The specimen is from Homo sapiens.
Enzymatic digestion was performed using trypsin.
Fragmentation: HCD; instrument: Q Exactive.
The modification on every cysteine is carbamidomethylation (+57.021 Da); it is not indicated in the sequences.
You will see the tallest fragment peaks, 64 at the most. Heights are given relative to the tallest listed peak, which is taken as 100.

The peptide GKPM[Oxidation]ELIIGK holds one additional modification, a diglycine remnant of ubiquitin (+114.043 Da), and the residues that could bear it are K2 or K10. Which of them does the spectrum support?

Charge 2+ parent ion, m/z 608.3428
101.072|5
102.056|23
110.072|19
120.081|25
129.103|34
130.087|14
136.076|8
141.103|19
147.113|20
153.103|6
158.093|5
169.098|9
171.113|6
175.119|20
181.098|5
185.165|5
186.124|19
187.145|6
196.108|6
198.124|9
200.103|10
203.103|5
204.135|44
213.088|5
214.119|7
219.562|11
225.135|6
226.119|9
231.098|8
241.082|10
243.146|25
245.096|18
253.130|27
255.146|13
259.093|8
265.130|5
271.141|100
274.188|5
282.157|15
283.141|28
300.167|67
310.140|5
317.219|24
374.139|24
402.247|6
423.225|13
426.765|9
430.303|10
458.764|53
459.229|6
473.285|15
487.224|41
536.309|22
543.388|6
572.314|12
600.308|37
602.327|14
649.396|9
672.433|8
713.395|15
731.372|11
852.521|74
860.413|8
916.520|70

Localized to K2: GK[GG]PM[Oxidation]ELIIGK. The observation of b2 at 300.167, y8 2+ at 458.764 and y8 at 916.520 is consistent with K2 and inconsistent with K10.

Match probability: 99%
Assigned peaks: imm E (102.06) | y1-H2O (129.10) | y1-NH3 (130.09) | y1 (147.11) | y2-H2O (186.12) | y2 (204.14) | b2-H2O (282.16) | b2-NH3 (283.14) | b2 (300.17) | y3 (317.22) | internal PM[Oxidation]E (374.14) | y8-CH4SO 2+ (426.77) | y4 (430.30) | y8 2+ (458.76) | internal PM[Oxidation]EL (487.22) | y5 (543.39) | internal PM[Oxidation]ELI (600.31) | y6 (672.43) | internal PM[Oxidation]ELII (713.40) | y8-CH4SO (852.52) | y8 (916.52)